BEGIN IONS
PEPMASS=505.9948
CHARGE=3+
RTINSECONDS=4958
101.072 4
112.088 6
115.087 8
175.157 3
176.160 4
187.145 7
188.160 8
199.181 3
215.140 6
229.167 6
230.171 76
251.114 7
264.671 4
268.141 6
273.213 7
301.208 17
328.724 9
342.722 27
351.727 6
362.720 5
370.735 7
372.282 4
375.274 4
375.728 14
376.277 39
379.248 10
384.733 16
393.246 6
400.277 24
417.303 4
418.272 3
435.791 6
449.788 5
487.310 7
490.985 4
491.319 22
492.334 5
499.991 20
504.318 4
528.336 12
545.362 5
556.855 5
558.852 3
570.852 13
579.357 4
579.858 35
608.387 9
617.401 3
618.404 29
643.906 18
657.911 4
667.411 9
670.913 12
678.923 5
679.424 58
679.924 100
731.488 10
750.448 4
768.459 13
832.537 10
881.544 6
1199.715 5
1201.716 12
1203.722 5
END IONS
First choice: (+229.16)-AVQRTLLEK(+229.16)
Reliability: secure, 99%
PTMs: a TMT 6/10/11-plex tag on the N-terminus and a TMT 6/10/11-plex tag on K9
Formula: C62[13C]8H124N16[15N]2O18
Theoretical neutral mass: 1514.9550 Da
Precursor error: +5.0 ppm
Backbone bonds with an ion: 7 of 8
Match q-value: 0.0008
Protein: CD99 antigen (CD99, P14209)
Residues: 177-185
Taxon: Homo sapiens
Neutral mass: 1514.963 Da
Cleavage: one end was not made by the enzyme
Order taken from the database: L7-E8
Identified fragments:
- Q immonium, 101.072
- R-NH3 immonium, 112.088
- cleaved tag, 230.171
- a1, 273.213
- b1, 301.208
- b4 2+, 342.722
- a2, 372.282
- y1, 376.277
- b5-NH3 2+, 384.733
- b5 2+, 393.246
- b2, 400.277
- b6 2+, 449.788
- y2-H2O, 487.310
- p-H2O 3+, 499.991
- b3, 528.336
- y7 2+, 558.852
- b8 2+, 570.852
- y8 2+, 608.387
- y3, 618.404
- b4-NH3, 667.411
- y4, 731.488
- b5-NH3, 768.459
- y5, 832.537
- b6-NH3, 881.544

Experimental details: Species: Homo sapiens. Conditions of this sample: strain: SK-MEL-28; material: cultured cells; extract: MHC class I immunoprecipitated peptides. Peptides were produced with trypsin as the protease. Acquired on Q Exactive HF with HCD.